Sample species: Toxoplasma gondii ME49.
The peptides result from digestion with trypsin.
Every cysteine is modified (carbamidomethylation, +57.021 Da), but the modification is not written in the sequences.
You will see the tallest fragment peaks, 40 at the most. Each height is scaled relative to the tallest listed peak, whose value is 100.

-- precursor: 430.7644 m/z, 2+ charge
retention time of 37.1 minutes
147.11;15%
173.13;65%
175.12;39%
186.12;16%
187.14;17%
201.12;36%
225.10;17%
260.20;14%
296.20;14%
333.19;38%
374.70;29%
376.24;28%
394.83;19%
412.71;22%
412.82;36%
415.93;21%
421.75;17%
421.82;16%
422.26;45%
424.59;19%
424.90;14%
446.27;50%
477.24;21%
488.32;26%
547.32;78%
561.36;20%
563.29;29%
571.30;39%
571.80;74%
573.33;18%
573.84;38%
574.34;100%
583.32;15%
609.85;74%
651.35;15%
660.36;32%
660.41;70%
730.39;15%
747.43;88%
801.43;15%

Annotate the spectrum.
y1 +R (175.12); y3 +AS (333.19); y4 +L (446.27); y5 +T (547.32); y6 +L (660.41); y7 +S (747.43); b2 +LS (201.12); b3-H2O (296.20); a2 (173.13)

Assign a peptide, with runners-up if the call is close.
LSLTLASR
How sure: 99%

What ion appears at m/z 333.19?
The peak at m/z 333.19 is y3: the last 3 residues (ASR), charge 1+.

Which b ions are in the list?
b2.

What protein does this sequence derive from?
Uncharacterized protein (TGME49_290605, S8EX51), residues 202 to 209.